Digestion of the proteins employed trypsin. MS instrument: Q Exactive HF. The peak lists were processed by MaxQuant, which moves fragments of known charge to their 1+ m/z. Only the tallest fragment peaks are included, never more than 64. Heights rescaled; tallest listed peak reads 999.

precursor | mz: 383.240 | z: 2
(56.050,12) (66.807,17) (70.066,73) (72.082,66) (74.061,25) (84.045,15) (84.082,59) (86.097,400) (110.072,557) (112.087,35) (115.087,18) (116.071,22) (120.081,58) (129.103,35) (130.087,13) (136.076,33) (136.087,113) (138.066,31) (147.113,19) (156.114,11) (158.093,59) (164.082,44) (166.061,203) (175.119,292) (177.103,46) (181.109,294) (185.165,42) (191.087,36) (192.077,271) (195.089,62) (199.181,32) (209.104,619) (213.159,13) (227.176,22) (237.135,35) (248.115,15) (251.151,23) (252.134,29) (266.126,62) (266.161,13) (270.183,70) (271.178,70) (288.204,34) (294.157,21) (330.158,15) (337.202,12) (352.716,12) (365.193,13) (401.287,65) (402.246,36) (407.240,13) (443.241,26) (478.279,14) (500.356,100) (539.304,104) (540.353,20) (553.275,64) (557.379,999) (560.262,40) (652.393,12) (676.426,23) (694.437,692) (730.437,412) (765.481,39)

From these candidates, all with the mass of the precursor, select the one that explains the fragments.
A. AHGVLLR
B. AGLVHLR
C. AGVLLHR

A, that is, AHGVLLR.

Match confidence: 99%
Identified fragments:
- V immonium, 72.08
- L/I immonium, 86.10
- H immonium, 110.07
- R-NH3 immonium, 112.09
- y1-NH3, 158.09
- y1, 175.12
- a2, 181.11
- internal-VL-CO, 185.17
- internal-HG, 195.09
- internal-LL-CO, 199.18
- b2, 209.10
- internal-VL, 213.16
- internal-LL, 227.18
- b3-H2O, 248.12
- b3, 266.13
- internal-GVL, 270.18
- y2-NH3, 271.18
- y2, 288.20
- internal-HGV, 294.16
- a4, 337.20
- b4, 365.19
- y3, 401.29
- internal-HGVL, 407.24
- b5, 478.28
- y4, 500.36
- y5-NH3, 540.35
- y5, 557.38
- y6, 694.44